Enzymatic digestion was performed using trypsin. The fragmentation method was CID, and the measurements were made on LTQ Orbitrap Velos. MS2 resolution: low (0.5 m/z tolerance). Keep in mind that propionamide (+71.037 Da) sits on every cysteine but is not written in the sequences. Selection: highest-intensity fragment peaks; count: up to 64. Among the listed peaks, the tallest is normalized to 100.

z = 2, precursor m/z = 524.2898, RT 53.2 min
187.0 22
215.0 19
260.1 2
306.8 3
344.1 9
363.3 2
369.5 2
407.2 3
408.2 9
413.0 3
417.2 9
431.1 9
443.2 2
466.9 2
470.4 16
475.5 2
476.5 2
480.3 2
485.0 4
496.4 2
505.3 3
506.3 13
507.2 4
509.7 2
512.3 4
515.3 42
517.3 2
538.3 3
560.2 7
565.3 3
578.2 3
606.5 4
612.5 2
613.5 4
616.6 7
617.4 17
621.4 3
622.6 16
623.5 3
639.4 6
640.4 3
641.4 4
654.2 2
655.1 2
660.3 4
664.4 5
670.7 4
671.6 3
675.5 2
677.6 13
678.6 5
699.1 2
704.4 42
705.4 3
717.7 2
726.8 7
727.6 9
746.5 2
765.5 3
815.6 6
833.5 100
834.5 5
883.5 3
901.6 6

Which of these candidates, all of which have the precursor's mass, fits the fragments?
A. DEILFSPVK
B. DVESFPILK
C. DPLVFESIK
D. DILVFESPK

It is B, DVESFPILK. Matched b and y fragment ions: 3 for A, 13 for B, 5 for C and 3 for D.

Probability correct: 0.99
Interpreted peaks: a(2) (187.0); b(2) (215.0); y(2) (260.1); b(3) (344.1); y(7)-H2O++ (408.2); y(7)++ (417.2); b(4) (431.1); y(4) (470.4); prec-H2O++ (515.3); b(5)-H2O (560.2); b(5) (578.2); y(5) (617.4); y(6) (704.4); y(6) isotope (705.4); y(7) (833.5); y(7) isotope (834.5); b(8)-H2O (883.5); b(8) (901.6)